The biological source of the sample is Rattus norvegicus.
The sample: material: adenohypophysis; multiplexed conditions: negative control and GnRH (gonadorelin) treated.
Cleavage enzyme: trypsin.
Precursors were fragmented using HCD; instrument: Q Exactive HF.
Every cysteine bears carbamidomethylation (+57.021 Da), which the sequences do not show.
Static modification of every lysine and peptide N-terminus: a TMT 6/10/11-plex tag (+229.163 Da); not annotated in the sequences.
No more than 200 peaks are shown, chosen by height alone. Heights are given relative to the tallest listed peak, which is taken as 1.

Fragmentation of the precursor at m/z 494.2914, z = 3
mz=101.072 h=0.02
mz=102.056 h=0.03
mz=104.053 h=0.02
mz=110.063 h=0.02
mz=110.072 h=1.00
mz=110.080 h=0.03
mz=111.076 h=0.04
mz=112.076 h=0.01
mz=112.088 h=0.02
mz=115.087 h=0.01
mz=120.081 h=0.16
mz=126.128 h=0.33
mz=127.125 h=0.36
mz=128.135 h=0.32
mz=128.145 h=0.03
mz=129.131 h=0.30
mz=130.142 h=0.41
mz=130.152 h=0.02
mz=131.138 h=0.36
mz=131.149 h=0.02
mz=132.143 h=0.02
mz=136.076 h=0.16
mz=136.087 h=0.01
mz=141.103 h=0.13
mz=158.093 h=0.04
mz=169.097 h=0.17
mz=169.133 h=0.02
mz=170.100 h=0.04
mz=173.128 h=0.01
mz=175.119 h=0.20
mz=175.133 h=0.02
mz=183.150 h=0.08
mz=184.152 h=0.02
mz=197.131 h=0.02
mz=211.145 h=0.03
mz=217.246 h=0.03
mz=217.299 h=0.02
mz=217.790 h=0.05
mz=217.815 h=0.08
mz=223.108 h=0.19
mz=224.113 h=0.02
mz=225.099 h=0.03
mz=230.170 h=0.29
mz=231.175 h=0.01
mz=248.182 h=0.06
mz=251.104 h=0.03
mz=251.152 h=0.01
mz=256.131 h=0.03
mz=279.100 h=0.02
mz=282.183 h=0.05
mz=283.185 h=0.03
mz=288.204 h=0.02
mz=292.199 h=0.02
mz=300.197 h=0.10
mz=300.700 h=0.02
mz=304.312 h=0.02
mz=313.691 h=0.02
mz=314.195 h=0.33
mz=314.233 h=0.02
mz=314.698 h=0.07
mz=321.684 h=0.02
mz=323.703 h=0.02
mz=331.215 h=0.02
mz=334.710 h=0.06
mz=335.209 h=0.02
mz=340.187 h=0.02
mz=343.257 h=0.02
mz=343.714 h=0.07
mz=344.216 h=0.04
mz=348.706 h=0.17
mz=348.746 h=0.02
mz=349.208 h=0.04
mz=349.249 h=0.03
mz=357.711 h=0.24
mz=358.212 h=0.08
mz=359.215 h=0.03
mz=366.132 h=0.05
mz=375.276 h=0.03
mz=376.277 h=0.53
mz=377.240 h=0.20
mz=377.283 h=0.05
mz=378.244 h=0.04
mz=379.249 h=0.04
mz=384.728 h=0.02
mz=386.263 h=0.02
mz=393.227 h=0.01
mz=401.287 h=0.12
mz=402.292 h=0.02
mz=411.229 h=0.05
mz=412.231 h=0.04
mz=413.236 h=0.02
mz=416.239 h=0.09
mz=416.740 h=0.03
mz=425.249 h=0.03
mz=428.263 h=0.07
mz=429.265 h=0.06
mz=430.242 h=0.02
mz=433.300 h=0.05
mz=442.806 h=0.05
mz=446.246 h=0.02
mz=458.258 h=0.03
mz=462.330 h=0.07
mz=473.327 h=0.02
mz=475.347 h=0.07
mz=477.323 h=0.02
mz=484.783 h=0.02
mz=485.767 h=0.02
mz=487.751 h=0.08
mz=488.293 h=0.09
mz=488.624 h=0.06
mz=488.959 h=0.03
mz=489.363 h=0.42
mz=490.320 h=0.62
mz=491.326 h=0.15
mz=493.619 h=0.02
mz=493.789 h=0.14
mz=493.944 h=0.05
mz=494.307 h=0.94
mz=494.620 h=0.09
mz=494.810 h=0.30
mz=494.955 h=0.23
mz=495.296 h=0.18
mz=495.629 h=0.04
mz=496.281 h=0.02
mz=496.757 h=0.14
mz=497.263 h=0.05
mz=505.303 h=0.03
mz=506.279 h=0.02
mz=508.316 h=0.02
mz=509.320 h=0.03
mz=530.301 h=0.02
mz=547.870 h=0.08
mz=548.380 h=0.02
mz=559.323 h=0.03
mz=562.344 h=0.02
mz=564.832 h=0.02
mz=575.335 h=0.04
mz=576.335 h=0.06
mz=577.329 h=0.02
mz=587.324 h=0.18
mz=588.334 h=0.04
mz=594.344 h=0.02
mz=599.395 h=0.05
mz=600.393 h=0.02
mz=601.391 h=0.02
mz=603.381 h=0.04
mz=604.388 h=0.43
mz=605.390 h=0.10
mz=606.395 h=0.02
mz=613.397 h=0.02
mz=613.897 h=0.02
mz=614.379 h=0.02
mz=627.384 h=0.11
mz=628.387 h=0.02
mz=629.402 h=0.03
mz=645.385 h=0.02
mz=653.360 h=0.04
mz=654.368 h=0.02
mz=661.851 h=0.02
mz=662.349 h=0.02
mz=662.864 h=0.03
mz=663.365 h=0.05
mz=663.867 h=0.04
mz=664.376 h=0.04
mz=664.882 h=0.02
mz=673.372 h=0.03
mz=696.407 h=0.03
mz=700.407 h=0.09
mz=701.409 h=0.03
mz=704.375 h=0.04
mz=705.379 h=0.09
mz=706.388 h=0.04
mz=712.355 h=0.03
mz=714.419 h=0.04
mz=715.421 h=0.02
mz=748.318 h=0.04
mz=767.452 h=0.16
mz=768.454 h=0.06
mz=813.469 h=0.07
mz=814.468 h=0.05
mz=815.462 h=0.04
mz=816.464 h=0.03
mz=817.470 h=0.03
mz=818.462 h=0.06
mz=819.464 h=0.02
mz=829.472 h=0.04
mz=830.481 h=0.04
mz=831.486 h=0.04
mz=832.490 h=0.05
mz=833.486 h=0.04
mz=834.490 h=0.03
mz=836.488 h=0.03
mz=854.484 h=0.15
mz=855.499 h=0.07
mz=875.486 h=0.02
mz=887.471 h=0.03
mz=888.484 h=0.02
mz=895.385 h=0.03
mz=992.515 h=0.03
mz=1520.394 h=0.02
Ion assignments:
110.07 → immonium H
111.08 → immonium H M+1
120.08 → immonium F
126.13 → reporter
127.13 → reporter
128.14 → reporter
129.13 → reporter
130.14 → reporter
131.14 → reporter
131.15 → reporter
132.14 → reporter M+1
136.08 → immonium Y
223.11 → internal SY-CO
224.11 → internal SY-CO M+1
225.10 → internal HS
230.17 → cleaved tag
231.18 → cleaved tag M+1
251.10 → internal SY
251.15 → internal LH
279.10 → internal YD
314.20 → b3(2+)
314.70 → b3(2+) M+1
348.71 → b4-H2O(2+)
349.21 → b4-H2O(2+) M+1
357.71 → b4(2+)
358.21 → b4(2+) M+1
366.13 → internal SYD
376.28 → y1
377.24 → b1
377.28 → y1 M+1
378.24 → b1 M+1
430.24 → b5-H2O(2+)
462.33 → a2
487.75 → b6-H2O(2+)
488.29 → parent-H2O(3+)
488.62 → parent-H2O(3+) M+1
488.96 → parent-H2O(3+) M+2
489.36 → y2
490.32 → b2
491.33 → b2 M+1
496.28 → y6(2+)
496.76 → b6(2+)
497.26 → b6(2+) M+1
604.39 → y3
605.39 → y3 M+1
606.40 → y3 M+2
627.38 → b3
628.39 → b3 M+1
696.41 → b4-H2O
714.42 → b4
715.42 → b4 M+1
767.45 → y4
768.45 → y4 M+1
854.48 → y5
992.52 → b6
Peptide: FLHSYDLK
Match confidence: 0.99
Mods: only the fixed ones
Elemental formula: C65[13C]8H111N13[15N]2O17
Precursor error: +2.2 ppm
Share of listed intensity explained: 55%
Protein's organism: Rattus norvegicus